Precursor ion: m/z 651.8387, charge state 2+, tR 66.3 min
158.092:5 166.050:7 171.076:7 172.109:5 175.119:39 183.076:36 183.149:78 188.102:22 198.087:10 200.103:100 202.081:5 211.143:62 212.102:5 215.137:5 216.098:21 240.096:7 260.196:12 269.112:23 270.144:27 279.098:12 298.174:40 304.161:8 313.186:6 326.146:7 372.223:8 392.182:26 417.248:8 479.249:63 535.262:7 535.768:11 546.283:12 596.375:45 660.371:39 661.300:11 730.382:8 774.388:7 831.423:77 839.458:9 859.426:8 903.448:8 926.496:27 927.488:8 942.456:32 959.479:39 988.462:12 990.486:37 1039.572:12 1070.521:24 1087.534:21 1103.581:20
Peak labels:
| m/z | ion |
|---|---|
| 172.109 | a2 |
| 183.076 | b2-NH3 |
| 200.103 | b2 |
| 260.196 | y2 |
| 313.186 | b3 |
| 596.375 | y6-CH4SO |
| 660.371 | y6 |
| 839.458 | y8-CH4SO |
| 903.448 | y8 |
| 926.496 | y9-CH4SO |
| 990.486 | y9 |
| 1039.572 | y10-CH4SO |
| 1103.581 | y10 |
Peptide: AQISNEPVGM(ox)LK 90%
Mods: oxidation on M10 | Mass error: -1.6 ppm | Share of listed intensity explained: 32% | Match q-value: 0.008 | Observed mass: 1301.663 Da | Residues the ladder does not order: A1-Q2, N5-E6, P7-M10, L11-K12
Probably co-isolated: NTQQGLDEIER [z=2] - y1 175.119, b2 216.098, y2 304.161, y4 546.283, y7 831.423, y8 959.479, y9 1087.534

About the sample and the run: Material from Pseudomonas aeruginosa PAO1 was analysed. Recorded for this sample: material: cells; medium: M9 minimal medium; time: 16 h (mid-log phase). For digestion, trypsin was used. Data were collected on Q Exactive.